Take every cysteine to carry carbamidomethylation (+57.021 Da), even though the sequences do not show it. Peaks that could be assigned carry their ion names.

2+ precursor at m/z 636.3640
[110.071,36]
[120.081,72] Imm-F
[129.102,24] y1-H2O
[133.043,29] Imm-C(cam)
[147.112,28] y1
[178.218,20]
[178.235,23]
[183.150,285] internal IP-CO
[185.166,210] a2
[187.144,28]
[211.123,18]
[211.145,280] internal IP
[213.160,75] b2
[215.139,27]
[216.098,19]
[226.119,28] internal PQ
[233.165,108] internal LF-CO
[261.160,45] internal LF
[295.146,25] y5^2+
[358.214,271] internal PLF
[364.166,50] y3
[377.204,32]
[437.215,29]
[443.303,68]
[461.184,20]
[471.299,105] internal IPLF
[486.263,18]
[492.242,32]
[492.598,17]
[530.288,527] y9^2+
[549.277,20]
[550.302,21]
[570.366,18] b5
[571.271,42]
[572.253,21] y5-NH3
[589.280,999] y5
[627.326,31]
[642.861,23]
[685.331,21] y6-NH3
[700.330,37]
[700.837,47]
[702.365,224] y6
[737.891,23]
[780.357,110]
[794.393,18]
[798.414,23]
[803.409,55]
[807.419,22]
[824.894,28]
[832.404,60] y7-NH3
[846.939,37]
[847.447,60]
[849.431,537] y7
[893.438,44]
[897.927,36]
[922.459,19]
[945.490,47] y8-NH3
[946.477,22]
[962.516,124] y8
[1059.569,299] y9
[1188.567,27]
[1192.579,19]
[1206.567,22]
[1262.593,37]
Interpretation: VIPLFIPQCGK [99%]
Molecular formula: C60H98N14O14S | Explained intensity: 79% | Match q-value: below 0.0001 | Neutral mass: 1270.713 Da | Residues whose order the peaks leave open: V1-I2, P7-Q8, C9-G10

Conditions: Enzyme: trypsin. Instrument: Orbitrap Fusion Lumos; fragmentation: HCD.